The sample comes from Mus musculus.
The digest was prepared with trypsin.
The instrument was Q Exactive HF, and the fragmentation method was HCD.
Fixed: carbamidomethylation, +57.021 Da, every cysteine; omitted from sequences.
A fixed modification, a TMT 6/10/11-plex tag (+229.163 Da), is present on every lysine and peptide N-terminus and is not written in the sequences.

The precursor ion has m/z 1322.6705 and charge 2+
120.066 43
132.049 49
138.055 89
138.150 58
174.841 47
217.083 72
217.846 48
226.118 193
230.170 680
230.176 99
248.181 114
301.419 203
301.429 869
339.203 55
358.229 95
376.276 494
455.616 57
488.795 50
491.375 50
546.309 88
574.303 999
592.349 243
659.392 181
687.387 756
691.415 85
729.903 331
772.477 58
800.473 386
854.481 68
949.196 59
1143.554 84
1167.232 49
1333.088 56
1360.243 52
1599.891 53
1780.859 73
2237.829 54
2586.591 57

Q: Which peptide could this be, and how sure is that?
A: QSEIIPQLM[Oxidation]SECEYVSEK 0.99

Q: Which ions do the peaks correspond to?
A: 574.303 b3, 687.387 b4, 230.170 cleaved tag, 376.276 y1, 800.473 b5, 592.349 y3, 226.118 int(PQ), 659.392 a4, 358.229 b1, 546.309 a3, 691.415 y4, 1143.554 y7, 1780.859 y13-CH4SO, 217.083 int(SE), 854.481 y5, 772.477 a5, 339.203 int(IPQ)